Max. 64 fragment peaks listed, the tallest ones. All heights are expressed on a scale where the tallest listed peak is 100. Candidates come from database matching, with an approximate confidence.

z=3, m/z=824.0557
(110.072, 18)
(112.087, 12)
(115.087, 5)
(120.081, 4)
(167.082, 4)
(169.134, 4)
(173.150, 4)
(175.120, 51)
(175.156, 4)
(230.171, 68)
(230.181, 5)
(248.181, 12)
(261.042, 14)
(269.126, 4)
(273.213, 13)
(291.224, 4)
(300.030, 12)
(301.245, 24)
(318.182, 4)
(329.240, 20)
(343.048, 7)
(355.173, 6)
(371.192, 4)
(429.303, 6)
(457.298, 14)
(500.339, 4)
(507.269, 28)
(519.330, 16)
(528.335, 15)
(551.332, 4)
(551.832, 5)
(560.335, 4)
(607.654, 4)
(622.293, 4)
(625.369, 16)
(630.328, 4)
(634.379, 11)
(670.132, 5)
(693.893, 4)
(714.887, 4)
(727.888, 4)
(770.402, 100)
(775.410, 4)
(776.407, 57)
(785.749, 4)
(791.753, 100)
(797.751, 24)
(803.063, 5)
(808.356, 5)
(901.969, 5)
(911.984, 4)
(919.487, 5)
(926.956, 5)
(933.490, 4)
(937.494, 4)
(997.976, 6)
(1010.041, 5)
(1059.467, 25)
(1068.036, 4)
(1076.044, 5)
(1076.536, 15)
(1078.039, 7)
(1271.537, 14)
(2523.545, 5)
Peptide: (+229.16)-VQAM(+15.99)K(+229.16)S(+79.97)PDHNGEDNFAR
Confidence: very strong, 99%
Modified residues: a TMT 6/10/11-plex tag on the N-terminus, oxidation on M4, a TMT 6/10/11-plex tag on K5 and phosphorylation on S6; Molecular formula: C95[13C]8H163N28[15N]2O36PS; Precursor mass error: -2.5 ppm; Backbone bonds with an ion: 9 of 16; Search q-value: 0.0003; From protein: Tyrosine-protein phosphatase non-receptor type 12 (Ptpn12, P35831); Location: 14-30; Taxon: Mus musculus; Observed mass: 2469.145 Da; Stretches of unproven order: M4-S6, P7-D8, H9-N10, G11-E12, N14-A16
Matched peaks: imm(H) (110.072), imm(R-NH3) (112.087), imm(F) (120.081), y1 (175.120), intact tag (230.171), a1 (301.245), b1 (329.240), a2 (429.303), b2 (457.298), a3 (500.339), y4 (507.269), b3 (528.335), b6-H3PO4++ (551.332), b6-H3PO4++ isotope (551.832), y5 (622.293), y7 (808.356), y9 (1059.467), y11 (1271.537)

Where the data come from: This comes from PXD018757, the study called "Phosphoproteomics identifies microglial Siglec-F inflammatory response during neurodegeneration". The biological source of the sample is Mus musculus. Sample conditions: method: TMT labelled, phosphopeptide enrichment, LC-MS/MS. Cleaved with trypsin. Note that fragmentation was by HCD.